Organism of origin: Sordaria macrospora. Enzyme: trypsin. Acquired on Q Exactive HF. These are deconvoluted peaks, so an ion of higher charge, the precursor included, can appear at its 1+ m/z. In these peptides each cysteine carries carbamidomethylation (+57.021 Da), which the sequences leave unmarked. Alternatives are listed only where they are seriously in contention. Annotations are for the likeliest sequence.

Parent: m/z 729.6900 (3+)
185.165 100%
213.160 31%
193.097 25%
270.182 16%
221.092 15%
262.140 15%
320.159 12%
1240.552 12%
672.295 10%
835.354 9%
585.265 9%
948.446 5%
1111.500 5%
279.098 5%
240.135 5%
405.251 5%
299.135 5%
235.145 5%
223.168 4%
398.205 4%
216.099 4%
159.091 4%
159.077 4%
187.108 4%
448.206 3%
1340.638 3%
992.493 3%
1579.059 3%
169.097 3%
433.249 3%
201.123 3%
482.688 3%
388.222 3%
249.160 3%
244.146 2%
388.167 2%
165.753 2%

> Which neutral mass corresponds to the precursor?
(m/z − 1.00728) × 3 = 2186.048 Da.

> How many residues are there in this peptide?
20 residues in total.

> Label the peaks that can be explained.
262.140 (y2 +DK); 448.206 (y4 +AD); 585.265 (y5 +H); 672.295 (y6 +S); 835.354 (y7 +Y); 948.446 (y8 +L); 1111.500 (y9 +Y); 1240.552 (y10 +E); 213.160 (b2 +LV); 270.182 (b3 +G); 433.249 (b4 +Y); 185.165 (a2); 405.251 (a4); 159.077 (int SA); 169.097 (int VS-H2O); 187.108 (int VS); 193.097 (int GY-CO); 201.123 (int TV); 216.099 (int SAG); 221.092 (int GY); 320.159 (int VGY)

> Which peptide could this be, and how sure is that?
LVGYVSAGTVEYLYSHADDK, probability 99%

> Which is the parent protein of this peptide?
Biotin carboxylase (SMACR_09567, A0A8S8ZG96), residues 347 to 366.

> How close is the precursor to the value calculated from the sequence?
m/z calculated: 729.6917. Resulting error: -2.3 ppm.